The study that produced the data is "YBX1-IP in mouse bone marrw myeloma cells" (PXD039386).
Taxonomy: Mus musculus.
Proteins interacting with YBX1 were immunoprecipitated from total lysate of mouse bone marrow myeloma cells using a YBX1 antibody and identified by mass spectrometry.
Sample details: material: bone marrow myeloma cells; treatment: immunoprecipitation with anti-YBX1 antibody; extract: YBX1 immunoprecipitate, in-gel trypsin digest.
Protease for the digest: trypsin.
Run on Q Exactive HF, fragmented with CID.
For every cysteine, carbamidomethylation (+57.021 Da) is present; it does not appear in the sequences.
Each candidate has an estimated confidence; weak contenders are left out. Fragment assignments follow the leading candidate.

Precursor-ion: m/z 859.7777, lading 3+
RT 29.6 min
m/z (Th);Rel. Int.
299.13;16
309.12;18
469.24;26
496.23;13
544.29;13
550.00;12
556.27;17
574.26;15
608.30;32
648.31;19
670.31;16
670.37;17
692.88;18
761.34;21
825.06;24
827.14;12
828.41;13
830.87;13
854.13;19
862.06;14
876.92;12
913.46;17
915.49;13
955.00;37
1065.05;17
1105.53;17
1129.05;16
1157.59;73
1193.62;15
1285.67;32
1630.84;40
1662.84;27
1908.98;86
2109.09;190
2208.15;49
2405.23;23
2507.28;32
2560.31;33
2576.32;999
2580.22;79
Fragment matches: 1157.59 -> y11 | 1285.67 -> y12 | 692.88 -> y13²⁺ | 1662.84 -> y15 | 1908.98 -> y17 | 955.00 -> y17²⁺ | 2109.09 -> y19 | 2208.15 -> y20 | 2405.23 -> y23 | 469.24 -> b6 | 556.27 -> b7 | 915.49 -> b10
Call: ATGS(-h2o)AVSIFVYDVKPGAEEQTQVAK
ID confidence: 0.20
Alternative assignments: AT(-h2o)GSAVSIFVYDVKPGAEEQTQVAK 0.15
The peaks do not settle the modification site.